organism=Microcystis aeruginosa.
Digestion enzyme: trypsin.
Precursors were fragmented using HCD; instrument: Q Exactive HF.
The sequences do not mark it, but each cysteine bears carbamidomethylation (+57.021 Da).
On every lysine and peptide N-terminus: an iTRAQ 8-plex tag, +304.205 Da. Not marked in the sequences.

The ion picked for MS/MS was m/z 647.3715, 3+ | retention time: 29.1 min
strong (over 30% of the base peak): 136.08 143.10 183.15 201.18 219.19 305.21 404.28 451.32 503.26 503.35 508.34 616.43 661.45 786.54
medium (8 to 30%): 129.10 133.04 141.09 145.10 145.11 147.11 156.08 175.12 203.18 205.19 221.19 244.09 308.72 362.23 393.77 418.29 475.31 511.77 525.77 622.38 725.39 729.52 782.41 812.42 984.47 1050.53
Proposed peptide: VVLIGVAGDSGCGK - high, 99%
PTMs: only the fixed ones
Molecular formula: C70[13C]14H146N22[15N]2O25S
Precursor mass error: -4.9 ppm
Backbone bonds with an ion: 10 of 13
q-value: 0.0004
Protein match: phosphoribulokinase (prk, B0JPU3)
Species: Microcystis aeruginosa
Measured neutral mass: 1939.093 Da
Fragment annotation:
mz,ion
133.04,imm C(cam)
244.09,internal AGD
305.21,tag ion
404.28,b1
451.32,y1
503.35,b2
508.34,y2
616.43,b3
725.39,y4
729.52,b4
786.54,b5
812.42,y5
984.47,y7